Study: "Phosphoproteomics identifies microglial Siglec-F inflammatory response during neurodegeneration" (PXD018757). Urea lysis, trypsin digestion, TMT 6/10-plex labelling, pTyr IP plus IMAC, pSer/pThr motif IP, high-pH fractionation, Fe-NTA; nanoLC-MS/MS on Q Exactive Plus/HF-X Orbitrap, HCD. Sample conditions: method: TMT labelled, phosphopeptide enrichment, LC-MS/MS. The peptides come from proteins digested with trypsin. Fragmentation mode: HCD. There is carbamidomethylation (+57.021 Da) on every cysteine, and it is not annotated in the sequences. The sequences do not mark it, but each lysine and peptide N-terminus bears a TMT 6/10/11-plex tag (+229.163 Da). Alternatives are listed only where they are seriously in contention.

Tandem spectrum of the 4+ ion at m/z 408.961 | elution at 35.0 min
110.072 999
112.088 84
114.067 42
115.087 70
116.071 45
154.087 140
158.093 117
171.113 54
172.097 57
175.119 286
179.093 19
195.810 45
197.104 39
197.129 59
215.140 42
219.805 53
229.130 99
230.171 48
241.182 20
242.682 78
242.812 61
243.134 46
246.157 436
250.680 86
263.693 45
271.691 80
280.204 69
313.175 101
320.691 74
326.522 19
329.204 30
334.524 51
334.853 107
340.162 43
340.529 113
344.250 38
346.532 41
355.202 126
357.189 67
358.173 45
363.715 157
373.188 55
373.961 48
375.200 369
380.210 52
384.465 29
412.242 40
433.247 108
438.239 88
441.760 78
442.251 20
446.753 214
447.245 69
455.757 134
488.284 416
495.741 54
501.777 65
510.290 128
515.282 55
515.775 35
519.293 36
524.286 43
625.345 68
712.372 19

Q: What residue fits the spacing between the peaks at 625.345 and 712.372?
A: The two peaks differ by 87.027; this matches serine (S), residue mass 87.032.

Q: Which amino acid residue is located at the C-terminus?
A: Arginine, R.

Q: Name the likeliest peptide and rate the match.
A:
* RRDS[Phospho]PSHLEAR [0.99]

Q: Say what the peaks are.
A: {"immonium H": 110.072, "y2": 246.157, "y4": 488.284, "y3": 375.200, "y1": 175.119, "b4-H3PO4^2": 363.715, "b6-H3PO4^2": 455.757, "y1-NH3": 158.093, "y5^2": 313.175, "y2-NH3": 229.130, "immonium R-NH3": 112.088, "b2^2": 271.691, "b3-NH3^2": 320.691, "y5": 625.345, "y3-H2O": 357.189, "b6-H2O^2": 495.741, "b3^3": 219.805, "whole tag": 230.171, "LE internal": 243.134, "y3-NH3": 358.173, "b7-H3PO4^2": 524.286, "LE-CO internal": 215.140, "b5-H3PO4^2": 412.242, "b3^2": 329.204, "precursor-H3PO4^4": 384.465, "y6": 712.372}

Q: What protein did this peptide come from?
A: Serine/arginine repetitive matrix protein 4 (Srrm4, Q8BKA3), residues 493 to 503.

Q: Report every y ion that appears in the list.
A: y1, y2, y3, y4, y5 and y6.

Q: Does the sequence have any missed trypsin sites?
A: 2, after R1 and R2.